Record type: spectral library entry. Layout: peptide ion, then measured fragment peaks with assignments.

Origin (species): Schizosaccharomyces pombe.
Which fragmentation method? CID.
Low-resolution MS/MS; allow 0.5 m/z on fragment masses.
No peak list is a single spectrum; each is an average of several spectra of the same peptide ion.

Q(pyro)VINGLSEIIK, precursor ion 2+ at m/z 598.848
228.10 3
260.20 5 y2
285.00 2
286.30 2
296.20 2 a3
324.10 4 b3
353.20 2
370.20 2
371.20 5
372.30 5
373.30 5 y3
432.60 2
433.30 2
437.50 2
438.30 4 b4
450.80 2
459.60 2
471.30 2
477.30 2 b5-H2O
485.30 23
493.90 14 y9^2
495.30 37 b5
497.40 2
502.40 9 y4
514.40 2
540.80 2
541.50 2
545.50 2
558.70 2
561.70 2
563.10 9
571.50 5 y5-H2O
572.60 14
576.50 2
577.70 3
580.40 9 a6
581.40 7
584.80 2
586.20 2
589.50 100 y5
590.40 11 y5 isotope
608.30 11 b6
680.30 2
695.20 6 b7
701.90 2
702.50 5 y6
705.20 3
710.40 3
717.10 2
722.30 2
735.40 2
759.50 18 y7
766.50 2
780.70 2
806.30 4 b8-H2O
824.00 2
856.50 3 y8-NH3
873.40 17 y8
920.30 3
936.40 6
937.40 13 b9
938.40 3 b9 isotope
1033.30 14
1050.50 44 b10
Probability: 0.99